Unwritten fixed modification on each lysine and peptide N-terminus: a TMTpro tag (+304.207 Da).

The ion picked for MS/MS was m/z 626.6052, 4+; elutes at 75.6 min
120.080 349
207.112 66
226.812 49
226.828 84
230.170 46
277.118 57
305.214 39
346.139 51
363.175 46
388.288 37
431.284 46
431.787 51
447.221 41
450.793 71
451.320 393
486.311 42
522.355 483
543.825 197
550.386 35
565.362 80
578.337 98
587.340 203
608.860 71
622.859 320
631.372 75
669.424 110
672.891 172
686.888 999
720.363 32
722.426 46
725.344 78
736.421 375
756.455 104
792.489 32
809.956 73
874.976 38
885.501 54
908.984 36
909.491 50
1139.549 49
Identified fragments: 451.320 [y1], 522.355 [y2], 669.424 [y3], 756.455 [y4], 885.501 [y5], 450.793 [b2++], 486.311 [b3++], 543.825 [b4++], 587.340 [b5++], 622.859 [b6++], 686.888 [b7++], 736.421 [b8++], 809.956 [b9++], 578.337 [b5-H2O++], 908.984 [b11-H2O++], 277.118 [int(FE)], 120.080 [immonium F], 305.214 [tag ion], 909.491 [b11-H2O++ iso1]
Sequence: KYADSAQVFESFAK
Confidence: high
Other candidates: none
PTMs: only the fixed ones
Formula: C97[13C]21H182N20[15N]6O32
Mass error: -0.9 ppm
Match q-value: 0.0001
Protein match: Adventurous gliding motility protein U (B9G79_14345, A0A1Z3NB59)
Protein positions: 687-700
Taxon: Bdellovibrio bacteriovorus
Order taken from the database: K1-Y2

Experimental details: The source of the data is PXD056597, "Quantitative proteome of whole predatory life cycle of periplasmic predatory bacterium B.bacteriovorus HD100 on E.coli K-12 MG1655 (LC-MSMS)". Species of origin: Bdellovibrio bacteriovorus HD100. Sample details: strain: HD100 and K-12 MG1655; material: cell pellet; genotype: wild type; medium: Ca/HEPES buffer. The enzyme used for digestion was trypsin. Instrument: Orbitrap Fusion Lumos.